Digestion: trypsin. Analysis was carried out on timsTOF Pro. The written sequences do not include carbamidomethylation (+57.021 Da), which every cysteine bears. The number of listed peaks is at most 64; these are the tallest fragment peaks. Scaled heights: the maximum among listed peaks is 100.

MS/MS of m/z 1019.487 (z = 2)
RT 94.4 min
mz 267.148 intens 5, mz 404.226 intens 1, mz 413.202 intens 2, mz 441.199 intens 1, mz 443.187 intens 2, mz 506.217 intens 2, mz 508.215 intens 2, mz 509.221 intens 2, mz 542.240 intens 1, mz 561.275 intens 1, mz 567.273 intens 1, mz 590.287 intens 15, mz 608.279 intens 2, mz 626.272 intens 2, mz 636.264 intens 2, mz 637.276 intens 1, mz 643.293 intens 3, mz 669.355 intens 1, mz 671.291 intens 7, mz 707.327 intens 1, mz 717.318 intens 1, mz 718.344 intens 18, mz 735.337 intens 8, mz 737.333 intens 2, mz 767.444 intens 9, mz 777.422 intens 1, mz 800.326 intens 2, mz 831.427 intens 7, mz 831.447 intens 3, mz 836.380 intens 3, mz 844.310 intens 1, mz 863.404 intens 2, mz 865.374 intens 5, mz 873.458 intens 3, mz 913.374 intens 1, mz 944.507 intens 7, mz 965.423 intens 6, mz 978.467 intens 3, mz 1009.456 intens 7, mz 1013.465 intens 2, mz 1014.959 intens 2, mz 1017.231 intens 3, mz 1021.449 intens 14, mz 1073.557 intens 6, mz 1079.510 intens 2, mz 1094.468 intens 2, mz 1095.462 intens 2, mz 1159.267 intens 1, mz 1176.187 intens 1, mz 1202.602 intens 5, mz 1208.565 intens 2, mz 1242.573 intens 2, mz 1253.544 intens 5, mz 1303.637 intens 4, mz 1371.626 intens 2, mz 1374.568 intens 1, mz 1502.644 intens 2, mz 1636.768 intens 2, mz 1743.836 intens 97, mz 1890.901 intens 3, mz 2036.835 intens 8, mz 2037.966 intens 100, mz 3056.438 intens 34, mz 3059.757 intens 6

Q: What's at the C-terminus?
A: That is arginine (R).

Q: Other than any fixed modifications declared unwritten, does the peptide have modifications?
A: Modifications to report: none.

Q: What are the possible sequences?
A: FFPEDVTEELIQDATQR
Match confidence: 99%

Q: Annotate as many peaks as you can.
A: 404.226 (y3), 590.287 (y5), 718.344 (y6), 831.427 (y7), 944.507 (y8), 1073.557 (y9), 1202.602 (y10), 1303.637 (y11), 1743.836 (y15), 1890.901 (y16), 636.264 (b5), 735.337 (b6), 836.380 (b7), 965.423 (b8), 1094.468 (b9), 863.404 (y15-H2O++), 717.318 (b6-H2O), 267.148 (a2), 2037.966 (p), 441.199 (int. PEDV), 671.291 (int. PEDVTE), 1095.462 (b9 iso1)

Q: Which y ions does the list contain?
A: y3, y5, y6, y7, y8, y9, y10, y11, y15 and y16.

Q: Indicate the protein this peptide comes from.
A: Moesin a (msna, A0A8D0DC85, Sander lucioperca), residues 122 to 138.

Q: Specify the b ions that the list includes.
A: b5, b6, b7, b8 and b9.